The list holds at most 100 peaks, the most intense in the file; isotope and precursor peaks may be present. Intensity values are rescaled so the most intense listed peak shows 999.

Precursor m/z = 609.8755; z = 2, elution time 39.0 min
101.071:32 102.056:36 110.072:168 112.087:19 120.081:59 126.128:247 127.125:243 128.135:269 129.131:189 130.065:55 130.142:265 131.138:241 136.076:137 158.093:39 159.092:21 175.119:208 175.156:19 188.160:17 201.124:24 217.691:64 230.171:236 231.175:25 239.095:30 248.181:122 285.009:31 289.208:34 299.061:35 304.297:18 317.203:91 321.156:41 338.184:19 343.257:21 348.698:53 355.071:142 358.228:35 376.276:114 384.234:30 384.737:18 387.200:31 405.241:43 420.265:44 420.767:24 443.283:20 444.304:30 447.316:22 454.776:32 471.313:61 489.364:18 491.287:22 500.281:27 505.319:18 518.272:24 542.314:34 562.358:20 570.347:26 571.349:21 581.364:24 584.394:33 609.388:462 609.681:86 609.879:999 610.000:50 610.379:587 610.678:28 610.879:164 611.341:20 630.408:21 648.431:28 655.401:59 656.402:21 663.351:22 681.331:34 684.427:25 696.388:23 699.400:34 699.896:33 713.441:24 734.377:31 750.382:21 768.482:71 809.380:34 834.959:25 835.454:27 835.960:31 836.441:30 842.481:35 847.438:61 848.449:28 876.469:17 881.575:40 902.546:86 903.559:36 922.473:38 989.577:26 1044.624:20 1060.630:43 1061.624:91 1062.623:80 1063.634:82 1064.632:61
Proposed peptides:
- [+229.1629]-SPQLLIYR (medium)
- [+229.1629]-SPQILIYR (very low)
Assignments for the leading candidate:
- 101.071: imm. Q
- 112.087: imm. R-NH3
- 126.128: reporter ion
- 127.125: reporter ion
- 128.135: reporter ion
- 129.131: reporter ion
- 130.142: reporter ion
- 131.138: reporter ion
- 136.076: imm. Y
- 158.093: y1-NH3
- 175.119: y1
- 230.171: whole tag
- 231.175: whole tag isotope
- 289.208: a1
- 317.203: b1
- 321.156: y2-NH3
- 338.184: y2
- 542.314: b3
- 609.879: parent 2+
- 610.379: parent 2+ isotope
- 610.879: parent 2+ 2nd isotope
- 655.401: b4
- 656.402: b4 isotope
- 768.482: b5
- 881.575: b6
- 902.546: y7
- 1044.624: b7

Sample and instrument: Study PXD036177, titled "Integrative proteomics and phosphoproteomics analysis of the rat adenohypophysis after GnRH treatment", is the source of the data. Source species: Rattus norvegicus. The sample: material: adenohypophysis; multiplexed conditions: negative control and GnRH (gonadorelin) treated. The sample was digested using trypsin. Instrument = Q Exactive HF; fragmentation = HCD.